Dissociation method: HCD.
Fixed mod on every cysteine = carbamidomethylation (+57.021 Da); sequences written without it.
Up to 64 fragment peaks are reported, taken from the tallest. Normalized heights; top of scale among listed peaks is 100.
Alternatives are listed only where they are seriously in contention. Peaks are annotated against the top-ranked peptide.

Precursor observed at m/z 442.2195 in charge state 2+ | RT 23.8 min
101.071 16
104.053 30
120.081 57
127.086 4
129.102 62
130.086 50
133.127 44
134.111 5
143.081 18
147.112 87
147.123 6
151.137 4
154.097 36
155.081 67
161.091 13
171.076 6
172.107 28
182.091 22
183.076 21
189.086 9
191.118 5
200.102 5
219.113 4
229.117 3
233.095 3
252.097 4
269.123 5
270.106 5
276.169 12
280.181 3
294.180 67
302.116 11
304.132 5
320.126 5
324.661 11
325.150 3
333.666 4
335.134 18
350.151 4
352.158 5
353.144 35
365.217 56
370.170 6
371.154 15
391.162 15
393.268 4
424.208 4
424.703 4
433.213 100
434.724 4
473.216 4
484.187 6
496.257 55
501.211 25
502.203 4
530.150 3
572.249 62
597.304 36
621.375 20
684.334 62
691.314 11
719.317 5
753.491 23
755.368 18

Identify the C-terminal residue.
Lysine (K)

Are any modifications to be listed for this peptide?
No, none.

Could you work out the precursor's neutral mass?
882.424 Da [(m/z − 1.00728) × 2].

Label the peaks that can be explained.
147.11 y1
294.18 y2
365.22 y3
496.26 y4
597.30 y5
684.33 y6
755.37 y7
200.10 b2
129.10 y1-H2O
130.09 y1-NH3
276.17 y2-H2O
333.67 y6-H2O^2
182.09 b2-H2O
183.08 b2-NH3
269.12 b3-H2O
270.11 b3-NH3
370.17 b4-H2O
371.15 b4-NH3
501.21 b5-H2O
572.25 b6-H2O
719.32 b7-H2O
101.07 a1
172.11 a2
433.21 prec-H2O^2
161.09 int ST-CO
171.08 int ST-H2O
189.09 int ST
191.12 int AF-CO
219.11 int AF
233.10 int TM
302.12 int STM-H2O
304.13 int TMA
320.13 int STM
350.15 int MAF
391.16 int ASTM
104.05 immonium M
120.08 immonium F

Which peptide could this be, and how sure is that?
QASTMAFK, probability 99%

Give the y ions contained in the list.
y1, y2, y3, y4, y5, y6 and y7.

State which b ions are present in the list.
b2.

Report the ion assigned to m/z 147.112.
The identity of the m/z 147.112 peak is y1: the last residue (K), charge 1+.

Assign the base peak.
m/z 433.213: prec-H2O^2, the whole peptide after loss of water.